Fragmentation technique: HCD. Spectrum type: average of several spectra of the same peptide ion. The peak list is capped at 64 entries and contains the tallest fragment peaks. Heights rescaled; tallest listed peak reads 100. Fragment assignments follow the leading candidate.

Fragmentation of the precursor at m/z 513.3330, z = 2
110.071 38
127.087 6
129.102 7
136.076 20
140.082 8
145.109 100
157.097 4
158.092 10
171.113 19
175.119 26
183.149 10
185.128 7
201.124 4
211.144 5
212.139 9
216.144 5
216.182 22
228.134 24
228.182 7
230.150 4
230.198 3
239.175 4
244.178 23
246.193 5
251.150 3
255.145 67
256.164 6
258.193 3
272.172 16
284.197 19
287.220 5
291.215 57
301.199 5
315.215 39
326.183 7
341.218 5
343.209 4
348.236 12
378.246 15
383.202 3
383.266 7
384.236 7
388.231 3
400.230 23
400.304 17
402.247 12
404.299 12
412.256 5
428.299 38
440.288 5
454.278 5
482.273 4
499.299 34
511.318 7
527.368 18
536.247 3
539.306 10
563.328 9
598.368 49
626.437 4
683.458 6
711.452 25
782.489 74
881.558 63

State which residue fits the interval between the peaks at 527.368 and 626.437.
Gap 99.069: valine (V), residue mass 99.068.

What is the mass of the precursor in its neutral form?
Evaluating 2 × (m/z − 1.00728) gives 1024.651 Da.

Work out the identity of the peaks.
175.119 = y1, 272.172 = y2, 343.209 = y3, 400.230 = y4, 499.299 = y5, 598.368 = y6, 711.452 = y7, 782.489 = y8, 244.178 = b1, 315.215 = b2, 428.299 = b3, 527.368 = b4, 626.437 = b5, 683.458 = b6, 158.092 = y1-NH3, 255.145 = y2-NH3, 326.183 = y3-NH3, 383.202 = y4-NH3, 482.273 = y5-NH3, 216.182 = a1, 287.220 = a2, 400.304 = a3, 129.102 = int VG-CO, 157.097 = int VG, 185.128 = int AI, 228.134 = int VGA, 256.164 = int VVG, 284.197 = int AIV, 383.266 = int AIVV, 145.109 = whole tag

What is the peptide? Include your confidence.
* (+144.10)-VAIVVGAPR (99%)

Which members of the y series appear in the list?
y1, y2, y3, y4, y5, y6, y7 and y8.

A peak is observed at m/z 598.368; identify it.
The annotation at m/z 598.368 is y6, which stands for the last 6 residues (VVGAPR), charge 1+.